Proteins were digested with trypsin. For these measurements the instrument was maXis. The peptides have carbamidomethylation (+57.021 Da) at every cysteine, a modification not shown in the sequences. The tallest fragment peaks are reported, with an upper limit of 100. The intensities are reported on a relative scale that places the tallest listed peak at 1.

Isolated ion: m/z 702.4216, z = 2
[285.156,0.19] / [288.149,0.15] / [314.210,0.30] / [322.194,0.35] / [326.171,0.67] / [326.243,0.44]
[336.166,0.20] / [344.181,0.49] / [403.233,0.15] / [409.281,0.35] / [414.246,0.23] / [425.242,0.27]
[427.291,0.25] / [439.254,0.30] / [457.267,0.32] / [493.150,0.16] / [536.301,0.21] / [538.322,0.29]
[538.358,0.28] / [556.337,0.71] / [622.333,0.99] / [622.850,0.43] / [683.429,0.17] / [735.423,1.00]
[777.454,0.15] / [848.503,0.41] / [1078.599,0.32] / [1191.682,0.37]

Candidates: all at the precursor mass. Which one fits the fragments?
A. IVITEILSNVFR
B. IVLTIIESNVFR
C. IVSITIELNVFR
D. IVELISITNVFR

Candidate A, IVITEILSNVFR. A count of matched b and y ions gives 8 for A, 5 for B, 1 for C and 1 for D.

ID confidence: firm
Assignments: 735.42 = y6; 622.33 = y5; 556.34 = b5; 326.17 = int. ITE-H2O; 344.18 = int. ITE; 326.24 = b3; 848.50 = y7; 1191.68 = y10; 409.28 = b4-H2O; 457.27 = int. ITEI; 1078.60 = y9; 314.21 = int. VIT; 538.32 = b5-H2O; 427.29 = b4